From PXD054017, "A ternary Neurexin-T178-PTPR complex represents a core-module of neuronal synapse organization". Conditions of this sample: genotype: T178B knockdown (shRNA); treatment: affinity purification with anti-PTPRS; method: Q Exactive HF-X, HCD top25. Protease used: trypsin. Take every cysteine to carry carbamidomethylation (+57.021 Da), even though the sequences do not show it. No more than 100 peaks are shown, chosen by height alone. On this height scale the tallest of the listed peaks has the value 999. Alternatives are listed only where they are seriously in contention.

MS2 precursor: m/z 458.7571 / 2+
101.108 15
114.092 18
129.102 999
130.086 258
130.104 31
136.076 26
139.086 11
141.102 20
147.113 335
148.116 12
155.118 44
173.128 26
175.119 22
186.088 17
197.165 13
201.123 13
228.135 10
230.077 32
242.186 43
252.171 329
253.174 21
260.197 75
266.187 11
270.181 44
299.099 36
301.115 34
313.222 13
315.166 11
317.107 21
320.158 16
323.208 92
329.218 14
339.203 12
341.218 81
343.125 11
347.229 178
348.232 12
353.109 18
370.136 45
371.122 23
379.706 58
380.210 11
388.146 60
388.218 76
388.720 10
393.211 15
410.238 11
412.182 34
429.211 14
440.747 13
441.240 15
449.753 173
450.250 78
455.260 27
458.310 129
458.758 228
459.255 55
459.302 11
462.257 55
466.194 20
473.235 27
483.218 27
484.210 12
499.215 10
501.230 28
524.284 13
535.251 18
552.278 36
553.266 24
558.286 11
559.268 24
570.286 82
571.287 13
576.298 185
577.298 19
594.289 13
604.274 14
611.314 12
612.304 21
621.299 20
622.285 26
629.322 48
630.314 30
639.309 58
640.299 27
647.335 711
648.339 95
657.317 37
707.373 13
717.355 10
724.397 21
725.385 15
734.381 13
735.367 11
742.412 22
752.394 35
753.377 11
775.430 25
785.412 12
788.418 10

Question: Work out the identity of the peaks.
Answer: 147.11 y(1) +K, 260.20 y(2) +L, 347.23 y(3) +S, 462.26 y(4) +D, 576.30 y(5) +N, 647.34 y(6) +A, 775.43 y(7) +K, 388.22 y(7) 2+, 270.18 b(2) +[Formyl]-LK, 341.22 b(3) +A, 455.26 b(4) +N, 228.14 b(4) 2+, 570.29 b(5) +D, 657.32 b(6) +S, 129.10 y(1)-H2O, 130.09 y(1)-NH3, 329.22 y(3)-H2O, 558.29 y(5)-H2O, 559.27 y(5)-NH3, 629.32 y(6)-H2O, 630.31 y(6)-NH3, 315.17 y(6)-H2O 2+, 379.71 y(7)-NH3 2+, 252.17 b(2)-H2O, 323.21 b(3)-H2O, 552.28 b(5)-H2O, 553.27 b(5)-NH3, 639.31 b(6)-H2O, 640.30 b(6)-NH3, 320.16 b(6)-H2O 2+, 752.39 b(7)-H2O, 753.38 b(7)-NH3, 114.09 a(1), 242.19 a(2), 313.22 a(3), 449.75 p-H2O 2+, 458.76 p 2+, 173.13 int(SL-CO), 186.09 int(AN), 201.12 int(SL), 230.08 int(ND), 299.10 int(NDS-H2O), 301.12 int(AND), 317.11 int(NDS), 388.15 int(ANDS), 429.21 int(KAND), 101.11 immonium K, 130.10 y(1)-H2O iso1, 148.12 y(1) iso1, 253.17 b(2)-H2O iso1, 348.23 y(3) iso1, 380.21 y(7)-NH3 2+ iso1, 388.72 y(7) 2+ iso1, 571.29 b(5) iso1, 577.30 y(5) iso1, 648.34 y(6) iso1

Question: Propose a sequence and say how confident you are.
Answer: [Formyl]-LKANDSLK
Confidence in the match: 90%

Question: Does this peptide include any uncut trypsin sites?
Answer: No cut occurred after K2, so the count is 1.

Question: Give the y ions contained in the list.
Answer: y1, y2, y3, y4, y5, y6 and y7.